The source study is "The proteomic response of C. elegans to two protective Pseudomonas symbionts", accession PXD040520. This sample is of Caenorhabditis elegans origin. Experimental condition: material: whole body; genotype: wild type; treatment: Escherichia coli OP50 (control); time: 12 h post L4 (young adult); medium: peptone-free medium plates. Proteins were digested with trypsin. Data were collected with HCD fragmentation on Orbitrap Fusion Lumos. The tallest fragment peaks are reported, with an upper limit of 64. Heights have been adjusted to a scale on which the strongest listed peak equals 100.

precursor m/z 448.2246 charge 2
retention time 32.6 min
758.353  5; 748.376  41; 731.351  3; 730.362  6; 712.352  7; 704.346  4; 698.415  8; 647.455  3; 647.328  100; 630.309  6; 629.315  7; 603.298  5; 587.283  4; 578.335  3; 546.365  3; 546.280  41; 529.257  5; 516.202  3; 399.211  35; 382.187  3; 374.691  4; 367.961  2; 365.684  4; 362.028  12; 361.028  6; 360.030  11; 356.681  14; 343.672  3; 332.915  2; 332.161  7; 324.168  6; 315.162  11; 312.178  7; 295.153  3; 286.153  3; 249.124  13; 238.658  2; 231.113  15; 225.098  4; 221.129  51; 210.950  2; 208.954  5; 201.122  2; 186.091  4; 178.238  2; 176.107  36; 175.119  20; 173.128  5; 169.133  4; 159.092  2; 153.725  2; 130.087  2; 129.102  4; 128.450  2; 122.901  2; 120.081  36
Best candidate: FTTFSHR - near certain, 99%
Precursor error: -0.2 ppm
Intensity explained: 70%
Backbone bonds with an ion: 6 of 6
From protein: Galectin (lec-5, G5EFI4)
Organism: Caenorhabditis elegans
Order not shown by the fragments: none
Peak assignments:
175.12 → y1
312.18 → y2
399.21 → y3
546.28 → y4
647.33 → y5
324.17 → y5^2
748.38 → y6
374.69 → y6^2
249.12 → b2
295.15 → y2-NH3
382.19 → y3-NH3
529.26 → y4-NH3
629.32 → y5-H2O
315.16 → y5-H2O^2
730.36 → y6-H2O
731.35 → y6-NH3
365.68 → y6-H2O^2
231.11 → b2-H2O
332.16 → b3-H2O
221.13 → a2
225.10 → internal SH
120.08 → Imm-F